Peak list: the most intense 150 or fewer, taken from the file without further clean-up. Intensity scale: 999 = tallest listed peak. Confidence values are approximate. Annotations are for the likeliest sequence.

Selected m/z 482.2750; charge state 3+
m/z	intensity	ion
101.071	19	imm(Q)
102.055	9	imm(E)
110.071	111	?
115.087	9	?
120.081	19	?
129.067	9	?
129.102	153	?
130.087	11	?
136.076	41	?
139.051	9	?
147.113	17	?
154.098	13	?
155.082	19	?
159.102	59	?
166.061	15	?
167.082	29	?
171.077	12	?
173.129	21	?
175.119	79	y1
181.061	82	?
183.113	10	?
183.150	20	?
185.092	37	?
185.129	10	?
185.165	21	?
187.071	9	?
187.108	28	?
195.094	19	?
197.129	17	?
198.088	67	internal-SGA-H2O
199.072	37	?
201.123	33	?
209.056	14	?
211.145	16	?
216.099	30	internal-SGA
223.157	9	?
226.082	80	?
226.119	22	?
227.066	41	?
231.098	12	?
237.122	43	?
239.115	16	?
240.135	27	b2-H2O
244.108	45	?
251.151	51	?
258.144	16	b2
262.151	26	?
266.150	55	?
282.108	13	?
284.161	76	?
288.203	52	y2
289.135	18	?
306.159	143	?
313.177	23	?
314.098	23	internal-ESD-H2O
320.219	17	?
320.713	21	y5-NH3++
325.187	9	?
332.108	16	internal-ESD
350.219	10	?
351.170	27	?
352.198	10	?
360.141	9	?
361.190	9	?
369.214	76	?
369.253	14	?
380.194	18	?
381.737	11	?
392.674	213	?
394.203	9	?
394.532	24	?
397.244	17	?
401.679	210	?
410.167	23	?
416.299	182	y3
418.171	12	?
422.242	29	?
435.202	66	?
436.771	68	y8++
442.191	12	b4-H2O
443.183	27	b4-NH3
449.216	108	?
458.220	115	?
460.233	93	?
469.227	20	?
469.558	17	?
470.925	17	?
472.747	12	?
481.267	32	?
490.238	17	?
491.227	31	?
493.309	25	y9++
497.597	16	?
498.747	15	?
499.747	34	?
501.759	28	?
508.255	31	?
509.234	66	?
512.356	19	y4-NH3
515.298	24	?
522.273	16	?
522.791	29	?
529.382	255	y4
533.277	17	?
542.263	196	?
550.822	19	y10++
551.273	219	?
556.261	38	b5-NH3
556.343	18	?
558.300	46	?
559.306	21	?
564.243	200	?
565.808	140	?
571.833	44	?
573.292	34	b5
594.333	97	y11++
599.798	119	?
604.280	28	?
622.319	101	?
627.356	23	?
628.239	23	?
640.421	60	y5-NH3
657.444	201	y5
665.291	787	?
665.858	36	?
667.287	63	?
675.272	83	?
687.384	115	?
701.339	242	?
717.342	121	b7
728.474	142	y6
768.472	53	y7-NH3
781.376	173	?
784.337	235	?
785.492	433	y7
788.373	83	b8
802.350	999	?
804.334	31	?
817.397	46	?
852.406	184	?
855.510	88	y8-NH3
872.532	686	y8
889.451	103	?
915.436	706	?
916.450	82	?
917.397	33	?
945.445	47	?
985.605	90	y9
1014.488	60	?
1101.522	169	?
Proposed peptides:
- KESDLSGAQIKLR (prob. 99%)
PTMs: none | Molecular formula: C61H109N19O21 | Error: -0.9 ppm | Bonds covered: 11 of 12 | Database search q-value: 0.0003 | Source protein: Lamin-B1 (Lmnb1, P14733)
Likely also present: QDPSVLHTEEMR, 3+, precursor 481.23. Ions: y2 306.159, y3 435.202, y4 564.243, y5 665.291, y6 802.350, y7 915.436

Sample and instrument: The sample is from Mus musculus. Conditions of this sample: strain: CBB6F1; material: mandible (dentary); genotype: wild type; treatment: post-mortem at 21 °C; time: 24 h post-mortem. The peptides come from proteins digested with trypsin. The instrument used was Q Exactive.